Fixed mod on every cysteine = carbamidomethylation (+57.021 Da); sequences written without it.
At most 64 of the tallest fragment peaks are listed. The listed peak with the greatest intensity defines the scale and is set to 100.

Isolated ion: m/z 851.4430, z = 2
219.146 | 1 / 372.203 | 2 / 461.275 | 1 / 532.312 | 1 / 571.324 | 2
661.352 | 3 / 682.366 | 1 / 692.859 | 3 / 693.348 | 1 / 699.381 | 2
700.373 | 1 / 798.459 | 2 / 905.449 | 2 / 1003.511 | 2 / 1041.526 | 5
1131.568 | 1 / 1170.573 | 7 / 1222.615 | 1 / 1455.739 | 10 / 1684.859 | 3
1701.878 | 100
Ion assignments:
- a2, 219.146
- b4, 532.312
- y5, 571.324
- b5, 661.352
- y11++, 692.859
- y6, 699.381
- y7, 798.459
- b8, 1003.511
- y9, 1041.526
- b9, 1131.568
- y10, 1170.573
- y12, 1455.739
- p, 1701.878
Candidates, best first:
- FVAK[+86.0368]ENEVQSLHSK | 90%
Modifications: hydroxyisobutyrylation on K4 | Chemical formula: C75H120N20O25 | Calculated mass: 1700.8733 Da | Matched intensity: 92% | Bond coverage: 7 of 13 | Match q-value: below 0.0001 | Protein: Kinectin (Ktn1, Q61595)

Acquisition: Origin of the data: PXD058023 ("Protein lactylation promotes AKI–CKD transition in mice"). Material from Mus musculus was analysed. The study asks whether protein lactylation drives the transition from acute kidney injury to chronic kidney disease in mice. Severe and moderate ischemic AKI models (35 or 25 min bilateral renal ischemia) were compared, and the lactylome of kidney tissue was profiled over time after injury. Conditions of this sample: material: kidney. The protein sample was treated with trypsin for digestion. Recorded on timsTOF Pro. Peaks come from MaxQuant's processed lists, in which most multiply charged fragments are given as 1+.